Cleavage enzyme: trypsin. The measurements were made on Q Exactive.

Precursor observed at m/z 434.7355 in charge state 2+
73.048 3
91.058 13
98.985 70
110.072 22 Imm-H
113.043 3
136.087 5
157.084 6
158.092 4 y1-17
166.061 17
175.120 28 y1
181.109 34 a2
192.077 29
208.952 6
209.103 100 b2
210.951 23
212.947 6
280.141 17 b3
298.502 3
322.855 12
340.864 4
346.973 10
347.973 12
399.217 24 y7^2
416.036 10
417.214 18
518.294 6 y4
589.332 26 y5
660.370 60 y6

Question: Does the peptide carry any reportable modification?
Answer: None.

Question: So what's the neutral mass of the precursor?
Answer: 867.456 Da, from (m/z − 1.00728) × 2.

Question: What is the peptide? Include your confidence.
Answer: AHAATIER
Confidence in the match: secure

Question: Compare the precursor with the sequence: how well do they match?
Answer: Theoretical m/z = 434.7354, thus error = +0.2 ppm.

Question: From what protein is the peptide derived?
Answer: Ferredoxin--NADP reductase (FRAAL1022, Q0RRX8), residues 180 to 187.

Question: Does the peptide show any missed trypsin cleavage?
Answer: Count: 0.

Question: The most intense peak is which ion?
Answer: The identity of the m/z 209.103 peak is b2: the first 2 residues (AH), charge 1+.